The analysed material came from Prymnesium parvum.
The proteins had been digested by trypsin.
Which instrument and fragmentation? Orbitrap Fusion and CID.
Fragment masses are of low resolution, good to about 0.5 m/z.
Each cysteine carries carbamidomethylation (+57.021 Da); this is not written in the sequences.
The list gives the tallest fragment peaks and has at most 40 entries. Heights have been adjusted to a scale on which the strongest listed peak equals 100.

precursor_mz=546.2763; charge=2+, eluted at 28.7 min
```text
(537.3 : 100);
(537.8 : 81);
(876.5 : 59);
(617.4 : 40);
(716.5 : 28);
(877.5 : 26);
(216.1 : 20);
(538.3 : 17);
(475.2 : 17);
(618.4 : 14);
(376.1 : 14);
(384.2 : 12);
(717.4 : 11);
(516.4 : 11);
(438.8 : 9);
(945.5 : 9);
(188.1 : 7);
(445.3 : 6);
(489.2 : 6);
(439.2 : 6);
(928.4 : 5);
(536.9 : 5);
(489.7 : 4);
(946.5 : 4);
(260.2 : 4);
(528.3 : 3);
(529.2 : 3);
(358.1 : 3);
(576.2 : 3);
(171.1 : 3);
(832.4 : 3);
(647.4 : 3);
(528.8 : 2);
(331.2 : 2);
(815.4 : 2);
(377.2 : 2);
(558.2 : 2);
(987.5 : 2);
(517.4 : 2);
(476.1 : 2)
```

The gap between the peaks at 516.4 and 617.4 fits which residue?
Taking the difference yields 101.0, in agreement with threonine (T), residue mass 101.0.

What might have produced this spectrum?
NTCVTANAIK - 0.99

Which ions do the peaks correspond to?
mz,ion
188.1,a2+
216.1,b2+
260.2,y2+
331.2,y3+
358.1,b3-H2O+
376.1,b3+
377.2,b3+ M+1
438.8,y8++
445.3,y4+
475.2,b4+
476.1,b4+ M+1
489.2,y9++
516.4,y5+
517.4,y5+ M+1
537.3,prec-H2O++
558.2,b5-H2O+
576.2,b5+
617.4,y6+
618.4,y6+ M+1
647.4,b6+
716.5,y7+
717.4,y7+ M+1
815.4,b8-NH3+
832.4,b8+
876.5,y8+
877.5,y8+ M+1
928.4,b9-NH3+
945.5,b9+
946.5,b9+ M+1